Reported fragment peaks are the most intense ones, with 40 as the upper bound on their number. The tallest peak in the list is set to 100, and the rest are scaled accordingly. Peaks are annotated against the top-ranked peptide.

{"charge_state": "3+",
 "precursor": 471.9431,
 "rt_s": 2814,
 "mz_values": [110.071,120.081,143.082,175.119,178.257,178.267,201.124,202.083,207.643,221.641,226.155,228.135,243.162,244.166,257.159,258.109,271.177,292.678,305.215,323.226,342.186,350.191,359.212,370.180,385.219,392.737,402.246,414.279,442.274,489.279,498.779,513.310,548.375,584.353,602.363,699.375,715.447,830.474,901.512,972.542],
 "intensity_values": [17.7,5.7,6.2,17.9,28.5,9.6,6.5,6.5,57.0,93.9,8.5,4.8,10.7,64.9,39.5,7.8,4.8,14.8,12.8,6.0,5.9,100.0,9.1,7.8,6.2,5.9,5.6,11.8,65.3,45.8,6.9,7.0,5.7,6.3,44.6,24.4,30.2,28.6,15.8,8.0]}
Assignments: {"y1": 175.119, "y3": 402.246, "y4": 489.279, "y5": 602.363, "y6": 715.447, "y7": 830.474, "y8": 901.512, "y9": 972.542, "b1": 442.274, "b1^2": 221.641, "b2": 513.310, "b2^2": 257.159, "b3": 584.353, "b3^2": 292.678, "b4": 699.375, "b4^2": 350.191, "y2-17": 271.177, "y3-17": 385.219, "a1": 414.279, "int AA": 143.082, "int LS": 201.124, "int SN": 202.083, "int NI": 228.135, "int AAD": 258.109, "H immonium": 110.071, "intact tag": 305.215}
Putative peptide: (+304.21)-HAADLLSNIR - 99%
Monoisotopic mass: 1412.8061 Da
Intensity explained: 73%
Cleavages seen: 8 of 9
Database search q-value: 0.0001
Taxon: Mus musculus
Neutral mass: 1412.807 Da
Stretches of unproven order: N8-I9

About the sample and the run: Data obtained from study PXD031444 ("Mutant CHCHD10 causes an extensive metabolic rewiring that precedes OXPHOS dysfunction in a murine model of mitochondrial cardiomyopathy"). This sample is of Mus musculus origin. The digest was prepared with trypsin. Measured on Orbitrap Fusion Lumos (HCD).